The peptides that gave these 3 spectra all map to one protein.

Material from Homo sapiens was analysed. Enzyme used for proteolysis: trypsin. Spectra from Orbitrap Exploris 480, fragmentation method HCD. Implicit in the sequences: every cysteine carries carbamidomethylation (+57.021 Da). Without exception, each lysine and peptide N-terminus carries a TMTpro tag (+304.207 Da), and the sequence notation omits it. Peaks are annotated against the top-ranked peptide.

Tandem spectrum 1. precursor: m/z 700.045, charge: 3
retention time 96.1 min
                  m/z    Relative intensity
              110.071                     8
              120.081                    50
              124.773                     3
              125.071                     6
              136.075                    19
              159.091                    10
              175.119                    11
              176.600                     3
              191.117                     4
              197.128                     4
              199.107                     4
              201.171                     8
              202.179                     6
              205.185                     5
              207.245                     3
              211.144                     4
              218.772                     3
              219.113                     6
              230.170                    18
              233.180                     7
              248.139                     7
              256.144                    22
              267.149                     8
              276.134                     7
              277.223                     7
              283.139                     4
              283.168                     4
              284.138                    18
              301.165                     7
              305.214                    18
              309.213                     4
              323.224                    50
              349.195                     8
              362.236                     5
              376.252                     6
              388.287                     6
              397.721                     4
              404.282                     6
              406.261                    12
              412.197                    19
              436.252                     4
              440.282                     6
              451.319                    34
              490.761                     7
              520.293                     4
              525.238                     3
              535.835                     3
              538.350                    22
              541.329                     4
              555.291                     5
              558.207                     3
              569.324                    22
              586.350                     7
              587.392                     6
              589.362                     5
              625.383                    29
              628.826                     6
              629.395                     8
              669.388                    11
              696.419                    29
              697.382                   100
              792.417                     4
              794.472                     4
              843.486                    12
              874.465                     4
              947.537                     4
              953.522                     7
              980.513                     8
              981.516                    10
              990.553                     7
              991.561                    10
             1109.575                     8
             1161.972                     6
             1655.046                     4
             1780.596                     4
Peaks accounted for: 451.319 = y1 +K; 538.350 = y2 +S; 625.383 = y3 +S; 696.419 = y4 +A; 843.486 = y5 +F; 990.553 = y6 +F; 406.261 = b1 +T; 569.324 = b2 +Y; 697.382 = b3 +Q; 980.513 = b5 +PW; 541.329 = a2; 669.388 = a3; 191.117 = internal FA-CO; 219.113 = internal FA; 248.139 = internal QF-CO; 256.144 = internal PW-CO; 276.134 = internal QF; 284.138 = internal PW; 412.197 = internal QPW; 120.081 = Imm-F; 136.075 = Imm-Y; 159.091 = Imm-W; 305.214 = tag ion; 981.516 = b5 13C
Call: TYQPWQFFASSK
ID confidence: 0.99

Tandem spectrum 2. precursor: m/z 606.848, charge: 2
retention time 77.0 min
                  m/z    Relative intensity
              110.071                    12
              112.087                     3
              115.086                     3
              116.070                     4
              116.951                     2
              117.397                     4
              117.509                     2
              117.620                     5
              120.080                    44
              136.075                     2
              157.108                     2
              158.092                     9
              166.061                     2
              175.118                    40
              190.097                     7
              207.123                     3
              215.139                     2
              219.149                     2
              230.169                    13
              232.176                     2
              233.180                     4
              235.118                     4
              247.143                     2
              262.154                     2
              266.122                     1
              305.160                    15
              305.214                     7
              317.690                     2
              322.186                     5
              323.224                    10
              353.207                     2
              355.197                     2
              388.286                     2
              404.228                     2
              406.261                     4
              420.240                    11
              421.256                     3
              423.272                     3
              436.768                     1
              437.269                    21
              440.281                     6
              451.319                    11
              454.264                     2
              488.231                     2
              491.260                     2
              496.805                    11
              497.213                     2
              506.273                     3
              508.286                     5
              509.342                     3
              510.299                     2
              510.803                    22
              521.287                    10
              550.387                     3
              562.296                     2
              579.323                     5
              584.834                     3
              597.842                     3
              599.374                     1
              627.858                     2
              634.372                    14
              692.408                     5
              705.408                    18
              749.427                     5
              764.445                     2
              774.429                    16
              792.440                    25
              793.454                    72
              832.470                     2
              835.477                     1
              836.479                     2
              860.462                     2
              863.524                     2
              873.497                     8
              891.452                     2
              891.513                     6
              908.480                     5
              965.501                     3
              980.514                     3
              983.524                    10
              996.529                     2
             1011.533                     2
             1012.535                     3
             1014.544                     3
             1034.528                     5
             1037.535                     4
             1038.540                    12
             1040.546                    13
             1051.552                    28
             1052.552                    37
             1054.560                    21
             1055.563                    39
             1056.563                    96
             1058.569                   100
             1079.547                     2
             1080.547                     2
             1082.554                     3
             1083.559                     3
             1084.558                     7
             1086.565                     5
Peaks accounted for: 175.118 = y1 +R; 322.186 = y2 +F; 421.256 = y3 +V; 508.286 = y4 +S; 579.323 = y5 +A; 692.408 = y6 +L; 793.454 = y7 +T; 420.240 = b1 +D; 521.287 = b2 +T; 634.372 = b3 +L; 705.408 = b4 +A; 792.440 = b5 +S; 891.513 = b6 +V; 157.108 = y1-H2O; 158.092 = y1-NH3; 305.160 = y2-NH3; 404.228 = y3-NH3; 491.260 = y4-NH3; 562.296 = y5-NH3; 774.429 = b5-H2O; 873.497 = b6-H2O; 764.445 = a5; 597.842 = p-H2O++; 112.087 = Imm-R-NH3; 120.080 = Imm-F; 305.214 = tag ion
Call: DTLASVFR
ID confidence: 0.99

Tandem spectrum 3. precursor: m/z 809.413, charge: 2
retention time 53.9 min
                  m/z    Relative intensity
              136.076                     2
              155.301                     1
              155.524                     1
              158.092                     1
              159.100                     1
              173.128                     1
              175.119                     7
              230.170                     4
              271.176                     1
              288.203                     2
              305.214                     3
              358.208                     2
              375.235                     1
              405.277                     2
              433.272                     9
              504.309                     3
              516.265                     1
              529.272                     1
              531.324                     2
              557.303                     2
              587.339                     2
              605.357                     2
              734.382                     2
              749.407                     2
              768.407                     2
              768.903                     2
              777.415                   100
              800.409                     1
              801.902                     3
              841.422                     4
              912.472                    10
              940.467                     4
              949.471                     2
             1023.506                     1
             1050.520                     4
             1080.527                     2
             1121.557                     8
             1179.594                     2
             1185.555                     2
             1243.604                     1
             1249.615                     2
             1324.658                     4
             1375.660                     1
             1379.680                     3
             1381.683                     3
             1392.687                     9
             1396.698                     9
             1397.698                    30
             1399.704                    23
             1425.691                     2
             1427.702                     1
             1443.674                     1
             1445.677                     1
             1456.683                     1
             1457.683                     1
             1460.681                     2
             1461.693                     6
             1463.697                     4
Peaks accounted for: 175.119 = y1 +R; 288.203 = y2 +L; 375.235 = y3 +S; 531.324 = y5 +GV; 841.422 = y7 +YM(ox); 1185.555 = y11; 433.272 = b1 +Q; 504.309 = b2 +A; 605.357 = b3 +T; 940.467 = b6 +GDY; 158.092 = y1-NH3; 271.176 = y2-NH3; 358.208 = y3-NH3; 949.471 = y9-CH4SO; 1050.520 = y10-CH4SO; 1121.557 = y11-CH4SO; 1023.506 = b7-CH4SO; 1080.527 = b8-CH4SO; 1179.594 = b9-CH4SO; 1425.691 = b11-H2O; 405.277 = a1; 912.472 = a6; 777.415 = p-CH4SO++; 800.409 = p-H2O++; 136.076 = Imm-Y; 305.214 = tag ion
Call: QATGDYM(ox)GVSLR
ID confidence: 0.99

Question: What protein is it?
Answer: Laminin subunit alpha-5 (LAMA5, O15230).